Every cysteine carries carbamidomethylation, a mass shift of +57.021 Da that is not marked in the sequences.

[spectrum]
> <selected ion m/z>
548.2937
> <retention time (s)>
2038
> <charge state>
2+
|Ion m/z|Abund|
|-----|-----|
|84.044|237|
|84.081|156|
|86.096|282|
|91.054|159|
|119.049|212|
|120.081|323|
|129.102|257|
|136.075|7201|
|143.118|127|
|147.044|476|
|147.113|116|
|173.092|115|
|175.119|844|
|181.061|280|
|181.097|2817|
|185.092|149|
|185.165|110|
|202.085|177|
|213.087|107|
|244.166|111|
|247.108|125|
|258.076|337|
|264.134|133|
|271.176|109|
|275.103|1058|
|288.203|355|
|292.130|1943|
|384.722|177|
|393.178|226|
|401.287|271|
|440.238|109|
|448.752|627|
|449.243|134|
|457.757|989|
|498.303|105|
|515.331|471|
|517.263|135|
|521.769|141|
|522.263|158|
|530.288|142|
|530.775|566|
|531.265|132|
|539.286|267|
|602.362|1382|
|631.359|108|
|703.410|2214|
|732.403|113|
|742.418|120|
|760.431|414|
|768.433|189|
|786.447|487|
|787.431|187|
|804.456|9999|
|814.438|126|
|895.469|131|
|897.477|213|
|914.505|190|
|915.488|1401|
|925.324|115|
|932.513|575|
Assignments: 175.12: y1, 288.20: y2, 401.29: y3, 515.33: y4, 602.36: y5, 703.41: y6, 804.46: y7, 932.51: y8, 292.13: b2, 393.18: b3, 271.18: y2-17, 498.30: y4-17, 786.45: y7-18, 787.43: y7-17, 914.51: y8-18, 915.49: y8-17, 457.76: y8-18^2+, 275.10: b2-17, 264.13: a2, 539.29: parent-18^2+, 84.04: imm Q-17, 86.10: imm L/I, 136.08: imm Y
Candidate sequences:
1) YQTTSNLLR: 0.99
Modified residues: none
Elemental formula: C47H78N14O16
Precursor error: +0.8 ppm
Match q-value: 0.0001
Organism: Pisum sativum
Measured neutral mass: 1094.573 Da

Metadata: The biological material was derived from Lathyrus oleraceus. Recorded for this sample: material: chloroplast membrane fraction; extract: sucrose gradient membrane fraction, in-gel tryptic digest. Proteolysis: trypsin. Analysis was carried out on Orbitrap Eclipse.